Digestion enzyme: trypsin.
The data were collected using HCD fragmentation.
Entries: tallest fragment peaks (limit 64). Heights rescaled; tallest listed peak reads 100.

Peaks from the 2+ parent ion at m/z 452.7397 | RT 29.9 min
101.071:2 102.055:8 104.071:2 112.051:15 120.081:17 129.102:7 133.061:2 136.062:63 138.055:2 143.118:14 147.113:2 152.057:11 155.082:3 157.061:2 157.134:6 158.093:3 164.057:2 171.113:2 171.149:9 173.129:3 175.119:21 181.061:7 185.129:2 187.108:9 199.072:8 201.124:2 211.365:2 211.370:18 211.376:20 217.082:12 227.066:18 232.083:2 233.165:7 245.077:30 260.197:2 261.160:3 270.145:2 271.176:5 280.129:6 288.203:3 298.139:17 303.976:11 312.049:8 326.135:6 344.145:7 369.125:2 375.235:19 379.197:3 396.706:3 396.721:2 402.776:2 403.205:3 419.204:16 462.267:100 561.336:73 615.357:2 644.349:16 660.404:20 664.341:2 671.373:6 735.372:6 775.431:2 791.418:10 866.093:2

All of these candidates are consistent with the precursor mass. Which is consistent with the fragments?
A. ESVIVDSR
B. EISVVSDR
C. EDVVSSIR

Selected: C, EDVVSSIR. Matched fragment ions of the b and y series: 3 for A, 2 for B and 9 for C.

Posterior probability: 99%
Peak identities: y4 at 462.267; y5 at 561.336; b2 at 245.077; y1 at 175.119; y6 at 660.404; y3 at 375.235; b2-H2O at 227.066; a2 at 217.082; VS internal at 187.108; a1 at 102.055; b3 at 344.145; b3-H2O at 326.135; y2-NH3 at 271.176; y2 at 288.203; SI-CO internal at 173.129; y1-NH3 at 158.093; SI internal at 201.124; y7 at 775.431